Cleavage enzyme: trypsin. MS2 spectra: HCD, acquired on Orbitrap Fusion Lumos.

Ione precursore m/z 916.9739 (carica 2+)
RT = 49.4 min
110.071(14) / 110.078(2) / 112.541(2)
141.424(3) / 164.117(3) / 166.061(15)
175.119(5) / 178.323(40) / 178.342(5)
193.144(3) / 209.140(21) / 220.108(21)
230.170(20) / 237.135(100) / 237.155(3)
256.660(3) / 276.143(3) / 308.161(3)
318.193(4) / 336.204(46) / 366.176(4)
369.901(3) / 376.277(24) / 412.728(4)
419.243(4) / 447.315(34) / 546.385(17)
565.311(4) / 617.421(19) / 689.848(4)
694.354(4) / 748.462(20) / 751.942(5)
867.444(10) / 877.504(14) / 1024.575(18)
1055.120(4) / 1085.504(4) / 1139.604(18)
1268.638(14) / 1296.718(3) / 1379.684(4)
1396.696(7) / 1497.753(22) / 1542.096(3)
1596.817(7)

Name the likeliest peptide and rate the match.
VHVTQEDFEMAVAK(+229.16) (near certain)

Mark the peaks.
ion	m/z
b2	237.135
b3	336.204
y2	447.315
y1	376.277
y11	1497.753
a2	209.140
y5	748.462
intact tag	230.170
y4	617.421
y8	1139.604
y7	1024.575
y3	546.385
immonium H	110.071
y9	1268.638
y6	877.504
y13++	867.444
y10	1396.696
y12	1596.817
b4-H2O	419.243
b5	565.311
b3-H2O	318.193
y10-NH3	1379.684
b6	694.354
b9	1085.504
y10-H2O++	689.848